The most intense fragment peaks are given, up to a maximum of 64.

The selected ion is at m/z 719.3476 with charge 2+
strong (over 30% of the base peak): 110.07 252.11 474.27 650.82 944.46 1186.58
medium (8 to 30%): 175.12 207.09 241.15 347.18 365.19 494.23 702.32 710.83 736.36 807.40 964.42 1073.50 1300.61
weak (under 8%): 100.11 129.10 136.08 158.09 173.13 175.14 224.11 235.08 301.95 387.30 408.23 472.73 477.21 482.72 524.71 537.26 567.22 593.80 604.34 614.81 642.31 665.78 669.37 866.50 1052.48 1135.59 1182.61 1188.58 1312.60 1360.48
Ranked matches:
- HNLEHAFDVAER (confident, 99%)
Intensity explained: 82%
Backbone bonds with an ion: 8 of 11
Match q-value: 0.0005
Source protein: Spectrin beta chain, erythrocytic (Sptb, P15508)
Residues: 232-243
Species: Mus musculus
Precursor neutral mass: 1436.681 Da
Peak assignments:
110.07 immonium H
158.09 y1-NH3
175.12 y1
224.11 a2
235.08 b2-NH3
252.11 b2
347.18 b3-H2O
365.19 b3
472.73 y8++
474.27 y4
477.21 b4-NH3
482.72 b8++
494.23 b4
537.26 y9++
593.80 y10++
642.31 y11-NH3++
650.82 y11++
702.32 b6
710.83 precursor-NH3++
736.36 y6
807.40 y7
944.46 y8
964.42 b8
1073.50 y9
1186.58 y10
1300.61 y11

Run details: Species of origin: Mus musculus. Conditions of this sample: material: brain. Protein digestion was performed with trypsin. Acquisition was done on Q Exactive.